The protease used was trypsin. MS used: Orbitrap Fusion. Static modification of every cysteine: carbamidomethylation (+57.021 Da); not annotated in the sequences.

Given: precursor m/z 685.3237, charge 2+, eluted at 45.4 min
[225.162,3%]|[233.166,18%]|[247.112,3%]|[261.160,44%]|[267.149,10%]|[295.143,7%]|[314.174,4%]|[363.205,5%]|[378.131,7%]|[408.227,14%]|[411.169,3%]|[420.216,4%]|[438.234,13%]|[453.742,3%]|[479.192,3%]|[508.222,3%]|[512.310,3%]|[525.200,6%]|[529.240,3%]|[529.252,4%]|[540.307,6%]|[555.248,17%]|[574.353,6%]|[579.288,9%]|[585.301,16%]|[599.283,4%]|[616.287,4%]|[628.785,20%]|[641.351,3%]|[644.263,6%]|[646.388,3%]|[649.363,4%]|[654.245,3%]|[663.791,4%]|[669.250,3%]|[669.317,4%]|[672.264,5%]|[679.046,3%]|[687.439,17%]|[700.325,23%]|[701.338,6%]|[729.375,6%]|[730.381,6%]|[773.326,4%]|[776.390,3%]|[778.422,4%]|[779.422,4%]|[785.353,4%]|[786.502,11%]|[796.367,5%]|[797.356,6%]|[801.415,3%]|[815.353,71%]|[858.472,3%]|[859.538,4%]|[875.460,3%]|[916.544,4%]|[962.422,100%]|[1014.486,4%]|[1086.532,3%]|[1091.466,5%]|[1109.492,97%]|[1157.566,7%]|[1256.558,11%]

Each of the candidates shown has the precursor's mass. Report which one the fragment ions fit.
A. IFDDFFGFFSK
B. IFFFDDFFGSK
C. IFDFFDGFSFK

B, sequence IFFFDDFFGSK. For the b and y ions, the match counts are 7 for A, 12 for B and 8 for C.

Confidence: very high
Peaks accounted for:
ion	m/z
y8	962.422
y9	1109.492
y7	815.353
b2	261.160
y6	700.325
y10^2+	628.785
a2	233.166
y9^2+	555.248
y5	585.301
b3	408.227
y4	438.234
y10	1256.558
internal-FF-28	267.149
internal-FF	295.143
internal-FDD	378.131
internal-FFDD	525.200
b6	785.353